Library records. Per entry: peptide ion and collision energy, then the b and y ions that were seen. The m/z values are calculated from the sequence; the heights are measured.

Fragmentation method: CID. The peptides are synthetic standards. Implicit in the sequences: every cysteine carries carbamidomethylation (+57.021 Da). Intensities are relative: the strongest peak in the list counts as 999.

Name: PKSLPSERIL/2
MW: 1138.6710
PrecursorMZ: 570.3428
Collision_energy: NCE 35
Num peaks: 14
226.1550 290 b2
313.1870 90 b3
357.7109 30 y6 2+
401.2871 40 y3
426.2711 310 b4
448.2534 50 b8 2+
504.7955 240 b9 2+
521.8164 200 y9 2+
530.3297 20 y4
617.3617 30 y5
714.4145 999 y6
739.3985 20 b7
827.4985 170 y7
914.5306 719 y8

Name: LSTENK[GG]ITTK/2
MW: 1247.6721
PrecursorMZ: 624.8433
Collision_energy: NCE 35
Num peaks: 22
201.1234 30 b2
248.1605 80 y2
349.2082 350 y3
409.7402 30 y6 2+
431.2137 40 b4
450.7429 80 b7 2+
462.2922 230 y4
474.2614 30 y7 2+
501.2667 50 b8 2+
524.7853 999 y8 2+
545.2566 50 b5
551.7906 170 b9 2+
568.3013 589 y9 2+
704.4301 140 y5
787.3945 140 b6
818.4730 310 y6
900.4785 260 b7
947.5156 150 y7
1001.5262 70 b8
1048.5634 150 y8
1102.5739 100 b9
1135.5953 20 y9

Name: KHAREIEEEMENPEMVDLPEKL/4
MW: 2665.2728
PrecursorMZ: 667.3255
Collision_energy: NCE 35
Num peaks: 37
243.6497 20 y4 2+
260.1969 40 y2
407.2395 30 y7 2+
472.7597 70 y8 2+
486.2922 370 y4
499.5648 40 b12 3+
531.9157 60 b13 3+
561.7805 20 b9 2+
574.9299 200 b14 3+
585.8074 140 y10 2+
599.3763 120 y5
618.6100 450 b15 3+
622.3420 20 b5
627.3008 50 b10 2+
642.8289 30 y11 2+
651.6329 290 b16 3+
689.9752 470 b17 3+
691.8221 100 b11 2+
714.4033 310 y6
727.6699 240 b18 3+
748.8436 669 b12 2+
760.0208 60 b19 3+
772.8704 10 y13 2+
777.3679 10 y19 3+
797.3699 30 b13 2+
803.0350 400 b20 3+
813.4716 220 y7
837.3917 20 y14 2+
845.7333 999 b21 3+
861.8912 599 b14 2+
927.4114 400 b15 2+
944.5121 240 y8
976.9457 40 b16 2+
1034.4591 310 b17 2+
1073.5547 20 y9
1091.0012 210 b18 2+
1204.0488 70 b20 2+

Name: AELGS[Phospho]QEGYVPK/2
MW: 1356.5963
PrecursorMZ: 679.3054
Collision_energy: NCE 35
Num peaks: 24
201.0870 50 b2
244.1656 959 y2
314.1711 120 b3
343.2340 759 y3
346.6843 30 y6 2+
371.1925 60 b4
494.2128 50 y8 2+
506.2973 90 y4
522.7235 130 y9 2+
538.1909 40 b5
563.3188 290 y5
579.2656 999 y10 2+
643.7869 160 y11 2+
666.2495 40 b6
692.3614 100 y6
795.2921 90 b7
820.4199 80 y7
852.3135 60 b8
987.4183 70 y8
1015.3768 170 b9
1044.4398 220 y9
1114.4452 599 b10
1157.5238 50 y10
1211.4980 50 b11